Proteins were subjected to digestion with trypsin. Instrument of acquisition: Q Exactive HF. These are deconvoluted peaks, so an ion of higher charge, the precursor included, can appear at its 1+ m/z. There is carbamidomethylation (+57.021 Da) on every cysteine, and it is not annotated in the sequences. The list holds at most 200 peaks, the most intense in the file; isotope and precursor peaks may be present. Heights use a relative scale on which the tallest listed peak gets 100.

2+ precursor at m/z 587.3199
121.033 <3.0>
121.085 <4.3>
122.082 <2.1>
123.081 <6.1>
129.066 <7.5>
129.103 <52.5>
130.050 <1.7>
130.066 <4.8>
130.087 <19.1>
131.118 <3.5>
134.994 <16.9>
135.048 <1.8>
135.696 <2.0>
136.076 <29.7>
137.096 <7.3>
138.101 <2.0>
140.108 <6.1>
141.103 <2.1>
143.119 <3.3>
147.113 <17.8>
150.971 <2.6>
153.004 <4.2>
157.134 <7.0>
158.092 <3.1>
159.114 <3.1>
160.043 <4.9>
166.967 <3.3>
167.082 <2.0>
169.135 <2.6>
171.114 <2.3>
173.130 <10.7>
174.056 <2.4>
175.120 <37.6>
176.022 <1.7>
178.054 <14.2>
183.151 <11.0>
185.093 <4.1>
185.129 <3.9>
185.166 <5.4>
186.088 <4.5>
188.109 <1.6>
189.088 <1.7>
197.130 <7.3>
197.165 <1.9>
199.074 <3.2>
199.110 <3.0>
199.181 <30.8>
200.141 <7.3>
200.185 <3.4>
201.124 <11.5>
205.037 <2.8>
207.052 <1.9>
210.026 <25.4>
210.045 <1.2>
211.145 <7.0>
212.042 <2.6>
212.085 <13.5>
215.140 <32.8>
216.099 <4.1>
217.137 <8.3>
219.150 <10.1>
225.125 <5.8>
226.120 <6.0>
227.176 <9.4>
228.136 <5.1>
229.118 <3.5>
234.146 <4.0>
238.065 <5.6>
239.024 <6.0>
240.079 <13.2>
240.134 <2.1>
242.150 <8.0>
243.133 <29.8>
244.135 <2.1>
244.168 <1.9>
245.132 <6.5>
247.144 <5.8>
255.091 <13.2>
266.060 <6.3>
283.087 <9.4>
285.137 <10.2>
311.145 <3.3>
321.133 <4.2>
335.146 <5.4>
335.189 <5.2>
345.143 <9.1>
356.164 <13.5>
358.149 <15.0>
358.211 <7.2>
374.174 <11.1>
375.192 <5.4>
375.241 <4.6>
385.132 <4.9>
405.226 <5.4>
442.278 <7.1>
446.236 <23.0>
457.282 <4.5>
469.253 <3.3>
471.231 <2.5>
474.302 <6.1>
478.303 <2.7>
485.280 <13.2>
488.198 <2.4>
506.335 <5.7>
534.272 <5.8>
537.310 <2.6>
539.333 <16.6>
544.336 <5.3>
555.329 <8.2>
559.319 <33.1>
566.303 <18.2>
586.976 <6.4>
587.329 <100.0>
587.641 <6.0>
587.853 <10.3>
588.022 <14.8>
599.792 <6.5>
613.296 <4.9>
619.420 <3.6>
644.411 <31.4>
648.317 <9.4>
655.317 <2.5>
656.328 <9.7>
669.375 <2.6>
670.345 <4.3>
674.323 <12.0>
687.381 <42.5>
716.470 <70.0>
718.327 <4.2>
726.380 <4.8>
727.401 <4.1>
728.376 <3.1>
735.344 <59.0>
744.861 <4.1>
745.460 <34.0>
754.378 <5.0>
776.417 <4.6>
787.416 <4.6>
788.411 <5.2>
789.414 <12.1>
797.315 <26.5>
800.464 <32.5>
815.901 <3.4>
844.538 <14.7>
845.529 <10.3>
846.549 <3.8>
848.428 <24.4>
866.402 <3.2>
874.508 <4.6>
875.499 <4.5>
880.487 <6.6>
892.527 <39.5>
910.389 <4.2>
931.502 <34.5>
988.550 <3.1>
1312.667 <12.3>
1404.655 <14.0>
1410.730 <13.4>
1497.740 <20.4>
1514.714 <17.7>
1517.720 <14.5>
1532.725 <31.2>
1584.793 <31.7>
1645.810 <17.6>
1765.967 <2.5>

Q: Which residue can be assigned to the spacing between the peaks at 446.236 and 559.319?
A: Subtraction gives 113.083, which matches the residue mass of leucine or isoleucine (L/I) (113.084).

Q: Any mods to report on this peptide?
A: None to report.

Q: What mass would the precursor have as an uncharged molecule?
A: M = (m/z − 1.00728) × 2 = 1172.625 Da.

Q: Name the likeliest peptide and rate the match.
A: ELMLQLAAER
Confidence: 99%

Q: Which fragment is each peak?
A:
- 158.092: y1-NH3
- 175.120: y1
- 215.140: a2
- 225.125: b2-H2O
- 243.133: b2
- 244.135: b2 isotope
- 335.189: y6-H2O++
- 356.164: b3-H2O
- 374.174: b3
- 375.192: y3
- 446.236: y4
- 469.253: b4-H2O
- 559.319: y5
- 669.375: y6-H2O
- 670.345: y6-NH3
- 687.381: y6
- 800.464: y7
- 931.502: y8

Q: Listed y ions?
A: y1, y3, y4, y5, y6, y7 and y8.

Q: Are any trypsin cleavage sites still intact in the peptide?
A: Count: 0.